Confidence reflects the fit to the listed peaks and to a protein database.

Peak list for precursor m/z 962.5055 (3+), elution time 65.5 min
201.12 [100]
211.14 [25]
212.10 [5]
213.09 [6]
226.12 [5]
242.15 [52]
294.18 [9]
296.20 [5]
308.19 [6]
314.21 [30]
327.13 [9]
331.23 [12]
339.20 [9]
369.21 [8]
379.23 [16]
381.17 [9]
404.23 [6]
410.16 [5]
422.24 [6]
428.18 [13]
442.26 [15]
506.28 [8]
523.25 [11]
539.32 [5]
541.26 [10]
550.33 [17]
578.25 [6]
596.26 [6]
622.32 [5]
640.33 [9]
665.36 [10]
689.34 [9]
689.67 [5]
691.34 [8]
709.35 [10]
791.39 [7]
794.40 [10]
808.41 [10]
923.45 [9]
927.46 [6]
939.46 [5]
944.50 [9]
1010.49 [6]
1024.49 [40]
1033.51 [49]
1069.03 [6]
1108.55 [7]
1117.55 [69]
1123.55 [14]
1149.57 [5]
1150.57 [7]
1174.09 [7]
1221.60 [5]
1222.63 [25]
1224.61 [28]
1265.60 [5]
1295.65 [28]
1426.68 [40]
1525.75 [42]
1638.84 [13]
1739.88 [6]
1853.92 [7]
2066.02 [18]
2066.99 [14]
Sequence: TVLQPLPAPDNTIVMATVTEEDKQFK, confident
Modifications: none
Monoisotopic mass: 2884.4892 Da
Intensity explained: 83%
Bond coverage: 22 of 25
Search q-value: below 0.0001
Protein: 60S ribosomal protein L13 (PTTT1_LOCUS20560, A0A8J9X4C2)
Residues: 118-143
Organism: Phaeodactylum tricornutum
Stretches of unproven order: T1-V2, P9-D10, F25-K26
Assignments:
201.12 → b(2)
211.14 → int. PL
213.09 → int. PD
226.12 → int. QP
242.15 → int. LQ
294.18 → y(2)
296.20 → b(3)-H2O
308.19 → int. PLP
314.21 → b(3)
327.13 → int. PDN
339.20 → int. LQP
379.23 → int. PLPA
381.17 → int. PAPD
404.23 → y(3)-H2O
422.24 → y(3)
428.18 → int. PDNT
442.26 → b(4)
539.32 → b(5)
541.26 → int. PDNTI
550.33 → y(4)
596.26 → int. PAPDNT
640.33 → int. PDNTIV
665.36 → y(5)
794.40 → y(6)
923.45 → y(7)
927.46 → y(16)²⁺
1024.49 → y(8)
1033.51 → y(18)²⁺
1069.03 → y(19)²⁺
1108.55 → y(20)-H2O²⁺
1117.55 → y(20)²⁺
1123.55 → y(9)
1174.09 → y(21)²⁺
1222.63 → y(22)²⁺
1224.61 → y(10)
1295.65 → y(11)
1426.68 → y(12)
1525.75 → y(13)
1638.84 → y(14)
1739.88 → y(15)
1853.92 → y(16)
2066.02 → y(18)

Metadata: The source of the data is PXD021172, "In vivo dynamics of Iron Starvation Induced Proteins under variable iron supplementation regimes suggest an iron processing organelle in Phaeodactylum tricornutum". Organism(s): Phaeodactylum tricornutum. Digestion: trypsin. Instrument | Q Exactive Plus.